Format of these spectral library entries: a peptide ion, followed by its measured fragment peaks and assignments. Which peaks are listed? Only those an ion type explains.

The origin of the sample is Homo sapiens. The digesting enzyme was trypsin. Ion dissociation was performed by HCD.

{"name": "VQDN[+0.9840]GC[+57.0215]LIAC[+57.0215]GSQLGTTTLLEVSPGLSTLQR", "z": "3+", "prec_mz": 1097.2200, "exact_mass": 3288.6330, "mz": [175.119, 228.134, 243.134, 325.150, 343.161, 436.254, 517.309, 604.341, 774.445, 788.322, 871.500, 884.387, 901.408, 958.538, 972.453, 1057.600, 1132.470, 1186.641, 1299.722, 1517.660], "I": [8, 11, 5, 4, 6, 7, 5, 12, 6, 9, 100, 6, 21, 78, 8, 36, 7, 29, 21, 5], "annotation": ["y1", "b2", "int LE", "b3-H2O", "b3", "y8^2", "y4", "y5", "y7", "b7", "y8", "b8-NH3", "b8", "y9", "b9", "y10", "b10", "y11", "y12", "b14"]}
Assignment confidence: 0.99